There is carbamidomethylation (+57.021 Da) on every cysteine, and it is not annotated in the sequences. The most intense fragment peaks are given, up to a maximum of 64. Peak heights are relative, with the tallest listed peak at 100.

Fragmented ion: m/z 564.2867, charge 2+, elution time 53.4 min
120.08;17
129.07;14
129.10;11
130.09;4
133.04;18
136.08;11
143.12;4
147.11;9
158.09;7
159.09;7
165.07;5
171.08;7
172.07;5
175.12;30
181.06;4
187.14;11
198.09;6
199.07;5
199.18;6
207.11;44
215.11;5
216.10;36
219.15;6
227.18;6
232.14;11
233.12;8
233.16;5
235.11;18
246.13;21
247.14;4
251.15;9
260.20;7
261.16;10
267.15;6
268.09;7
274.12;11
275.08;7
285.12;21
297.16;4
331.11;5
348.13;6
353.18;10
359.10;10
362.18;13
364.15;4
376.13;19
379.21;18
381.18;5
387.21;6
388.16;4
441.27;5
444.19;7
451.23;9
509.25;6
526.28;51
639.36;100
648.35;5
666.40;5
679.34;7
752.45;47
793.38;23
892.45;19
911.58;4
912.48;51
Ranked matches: {"TNCILFFGR": "99%"}
Elemental formula: C51H78N14O13S
Theoretical neutral mass: 1126.5593 Da
Mass error: -0.4 ppm
Matched intensity: 61%
Bond coverage: 7 of 8
Neutral mass: 1126.559 Da
Stretches of unproven order: T1-N2
Fragment matches: y5 = 639.36, y7 = 912.48, y4 = 526.28, y6 = 752.45, b2 = 216.10, y1 = 175.12, internal CI-CO = 246.13, b3 = 376.13, y3 = 379.21, imm. C(cam) = 133.04, imm. F = 120.08, y3-NH3 = 362.18, internal CI = 274.12, y2 = 232.14, b3-NH3 = 359.10, internal LF = 261.16, internal NC = 275.08, y1-NH3 = 158.09, internal IL = 227.18, a3 = 348.13, internal IL-CO = 199.18, b2-H2O = 198.09, internal CIL = 387.21, y4-NH3 = 509.25, y2-NH3 = 215.11, b2-NH3 = 199.07, internal LF-CO = 233.16, internal NCI = 388.16

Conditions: Species sampled: Homo sapiens. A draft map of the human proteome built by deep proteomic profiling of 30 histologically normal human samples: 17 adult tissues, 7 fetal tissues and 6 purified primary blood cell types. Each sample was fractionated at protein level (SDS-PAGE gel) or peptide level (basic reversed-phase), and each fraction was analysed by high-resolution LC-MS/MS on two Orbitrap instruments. Experimental condition: clinical group: histologically normal; time: adult; material: monocytes; extract: basic reversed-phase peptide fractionation; method: basic reversed-phase fractionation, LTQ Orbitrap Elite; fraction: 05. Tandem mass spectra were obtained by HCD.